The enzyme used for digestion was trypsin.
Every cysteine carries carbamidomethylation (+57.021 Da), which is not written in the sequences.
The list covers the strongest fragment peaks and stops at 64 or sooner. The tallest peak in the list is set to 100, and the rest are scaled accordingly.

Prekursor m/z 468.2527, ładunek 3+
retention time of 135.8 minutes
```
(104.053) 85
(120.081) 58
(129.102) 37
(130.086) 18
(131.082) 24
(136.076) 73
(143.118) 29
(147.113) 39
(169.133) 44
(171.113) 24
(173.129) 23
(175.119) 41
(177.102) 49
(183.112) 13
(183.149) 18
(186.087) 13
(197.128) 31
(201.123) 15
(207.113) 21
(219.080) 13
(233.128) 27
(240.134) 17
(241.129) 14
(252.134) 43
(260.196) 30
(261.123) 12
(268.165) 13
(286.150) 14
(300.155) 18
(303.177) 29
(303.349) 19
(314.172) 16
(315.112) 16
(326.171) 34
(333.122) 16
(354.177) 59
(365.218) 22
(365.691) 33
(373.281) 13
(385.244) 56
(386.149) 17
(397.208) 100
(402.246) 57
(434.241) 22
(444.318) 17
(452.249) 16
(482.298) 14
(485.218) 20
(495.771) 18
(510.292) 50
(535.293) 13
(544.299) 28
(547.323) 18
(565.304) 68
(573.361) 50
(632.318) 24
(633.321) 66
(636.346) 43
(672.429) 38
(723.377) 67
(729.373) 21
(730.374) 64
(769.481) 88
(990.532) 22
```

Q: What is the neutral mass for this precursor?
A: (m/z − 1.00728) × 3 = 1401.736 Da.

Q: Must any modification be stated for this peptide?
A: None to report.

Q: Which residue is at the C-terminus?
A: K, lysine.

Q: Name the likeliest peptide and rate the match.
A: VAGGMSMPVEAILK [firm]

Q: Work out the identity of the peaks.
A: 397.208 internal PVEA | 769.481 y7 | 104.053 M immonium | 385.244 y7^2 | 510.292 internal PVEAI | 573.361 y5 | 147.113 y1 | 672.429 y6 | 129.102 y1-H2O | 326.171 internal PVE | 260.196 y2 | 143.118 a2 | 171.113 b2 | 485.218 b6-H2O | 300.155 internal VEA | 130.086 y1-NH3 | 444.318 y4 | 314.172 internal EAI | 333.122 internal GGMS | 373.281 y3 | 186.087 internal AGG

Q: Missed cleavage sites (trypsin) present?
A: None were missed.

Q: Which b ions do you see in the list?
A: b2.